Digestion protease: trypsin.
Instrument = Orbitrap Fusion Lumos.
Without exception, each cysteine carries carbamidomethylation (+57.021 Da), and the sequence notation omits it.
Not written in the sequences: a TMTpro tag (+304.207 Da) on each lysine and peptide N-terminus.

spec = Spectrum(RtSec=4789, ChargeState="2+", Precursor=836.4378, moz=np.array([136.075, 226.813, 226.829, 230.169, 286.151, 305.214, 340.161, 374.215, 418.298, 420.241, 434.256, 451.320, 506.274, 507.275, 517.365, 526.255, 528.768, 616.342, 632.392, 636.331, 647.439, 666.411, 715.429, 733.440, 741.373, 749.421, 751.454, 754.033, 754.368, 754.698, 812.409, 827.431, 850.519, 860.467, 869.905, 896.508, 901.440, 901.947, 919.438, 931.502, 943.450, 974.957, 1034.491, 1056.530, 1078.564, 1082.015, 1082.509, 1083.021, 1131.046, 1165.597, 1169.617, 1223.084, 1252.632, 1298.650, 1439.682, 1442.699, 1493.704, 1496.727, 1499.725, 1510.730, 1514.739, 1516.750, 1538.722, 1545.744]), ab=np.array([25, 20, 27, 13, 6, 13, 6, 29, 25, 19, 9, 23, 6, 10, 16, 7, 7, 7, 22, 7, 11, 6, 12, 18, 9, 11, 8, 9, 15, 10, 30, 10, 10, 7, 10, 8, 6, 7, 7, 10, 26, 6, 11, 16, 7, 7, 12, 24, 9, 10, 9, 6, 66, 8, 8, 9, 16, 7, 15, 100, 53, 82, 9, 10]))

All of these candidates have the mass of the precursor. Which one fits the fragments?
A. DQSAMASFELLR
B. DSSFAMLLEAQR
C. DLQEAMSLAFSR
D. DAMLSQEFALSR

The answer is B. A count of matched b and y ions gives 2 for A, 15 for B, 2 for C and 2 for D.

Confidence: confident
Fragment assignments: {"y11": 1252.63, "b5": 812.41, "y3": 374.22, "b6": 943.45, "b1": 420.24, "b7": 1056.53, "intact tag": 305.21, "b2": 507.28, "y10": 1165.60, "parent-H2O++": 827.43, "y8": 931.50, "b4": 741.37, "b8": 1169.62, "b9": 1298.65, "y7": 860.47, "y9": 1078.56, "y5": 616.34, "y2-NH3": 286.15}
Probable second peptide in the scan: LVDTYPSPPTQVNWLGTDESGRDVMTR, 4+, precursor 835.42. Ions: y4 506.27, b2 517.37, b3 632.39, b4 733.44, b5 896.51